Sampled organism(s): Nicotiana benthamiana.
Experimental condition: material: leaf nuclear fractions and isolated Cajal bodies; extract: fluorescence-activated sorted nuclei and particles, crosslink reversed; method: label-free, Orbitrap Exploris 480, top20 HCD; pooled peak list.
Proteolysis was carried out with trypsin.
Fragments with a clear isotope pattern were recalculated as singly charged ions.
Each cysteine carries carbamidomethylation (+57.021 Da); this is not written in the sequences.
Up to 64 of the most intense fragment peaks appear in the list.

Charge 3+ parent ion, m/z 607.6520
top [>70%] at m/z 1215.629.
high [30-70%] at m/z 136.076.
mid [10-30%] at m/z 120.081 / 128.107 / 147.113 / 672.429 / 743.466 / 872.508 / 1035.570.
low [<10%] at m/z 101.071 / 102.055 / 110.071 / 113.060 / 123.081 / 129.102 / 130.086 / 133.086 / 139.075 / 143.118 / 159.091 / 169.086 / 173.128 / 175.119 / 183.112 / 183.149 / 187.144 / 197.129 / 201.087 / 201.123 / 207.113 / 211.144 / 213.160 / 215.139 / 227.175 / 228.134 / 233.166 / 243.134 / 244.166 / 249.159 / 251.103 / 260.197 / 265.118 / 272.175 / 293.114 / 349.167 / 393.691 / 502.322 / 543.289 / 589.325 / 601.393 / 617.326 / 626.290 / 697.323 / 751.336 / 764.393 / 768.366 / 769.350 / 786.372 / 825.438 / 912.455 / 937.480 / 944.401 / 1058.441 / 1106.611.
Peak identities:
147.113,y_1
260.197,y_2
187.144,y_3++
502.322,y_4
601.393,y_5
672.429,y_6
743.466,y_7
872.508,y_8
1035.570,y_9
1106.611,y_10
589.325,y_11++
786.372,b_8
129.102,y_1-H2O
130.086,y_1-NH3
626.290,b_6-H2O
697.323,b_7-H2O
768.366,b_8-H2O
769.350,b_8-NH3
101.071,a_1
102.055,imm(E)
136.076,imm(Y)
Potential peptides:
1) QSVQNSAAYEAAVELLK (prob. 0.98)
Modifications: none | Calculated monoisotopic mass: 1819.9316 Da | Backbone bonds with an ion: 11 of 16 | Precursor neutral mass: 1819.934 Da | Order taken from the database: Q1-S6